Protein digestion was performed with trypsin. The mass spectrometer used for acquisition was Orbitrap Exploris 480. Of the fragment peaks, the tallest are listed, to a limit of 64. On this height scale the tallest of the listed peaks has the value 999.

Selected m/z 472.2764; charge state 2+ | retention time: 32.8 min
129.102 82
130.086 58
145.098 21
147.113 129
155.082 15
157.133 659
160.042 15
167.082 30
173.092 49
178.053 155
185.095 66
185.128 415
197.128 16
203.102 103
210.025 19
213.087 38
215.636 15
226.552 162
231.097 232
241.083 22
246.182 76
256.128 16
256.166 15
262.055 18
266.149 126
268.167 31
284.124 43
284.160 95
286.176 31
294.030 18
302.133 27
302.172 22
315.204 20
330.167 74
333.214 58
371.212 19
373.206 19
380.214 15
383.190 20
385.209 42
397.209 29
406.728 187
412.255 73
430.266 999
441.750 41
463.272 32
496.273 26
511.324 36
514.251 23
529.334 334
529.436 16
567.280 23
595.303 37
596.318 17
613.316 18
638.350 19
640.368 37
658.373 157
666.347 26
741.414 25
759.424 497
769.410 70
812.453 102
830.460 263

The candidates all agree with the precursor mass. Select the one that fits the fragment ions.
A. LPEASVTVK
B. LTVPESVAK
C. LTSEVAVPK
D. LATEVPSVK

D fits best. Looking at matched b and y ions, we get 3 for A, 2 for B, 3 for C and 12 for D.

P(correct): 99%
Marked peaks:
y4+: 430.266
a2+: 157.133
y7+: 759.424
b2+: 185.128
y5+: 529.334
y8+: 830.460
internal TE: 231.097
y8-H2O++: 406.728
y6+: 658.373
y1+: 147.113
internal VPS-H2O: 266.149
internal TE-CO: 203.102
y8-H2O+: 812.453
internal VPS: 284.160
y1-H2O+: 129.102
y2+: 246.182
internal TEV: 330.167
y4-H2O+: 412.255
y1-NH3+: 130.086
y3+: 333.214
internal AT: 173.092
internal ATE-H2O: 284.124
internal TE-H2O: 213.087
y6-H2O+: 640.368
y5-H2O+: 511.324
parent-H2O++: 463.272
b3+: 286.176
b3-H2O+: 268.167
b4-H2O+: 397.209
internal ATE: 302.133
b5-H2O+: 496.273
y7-H2O+: 741.414
internal AT-CO: 145.098
y3-H2O+: 315.204
y7-H2O++: 371.212
internal VP: 197.128
y4++: 215.636
y7++: 380.214
y5-H2O++: 256.166
internal AT-H2O: 155.082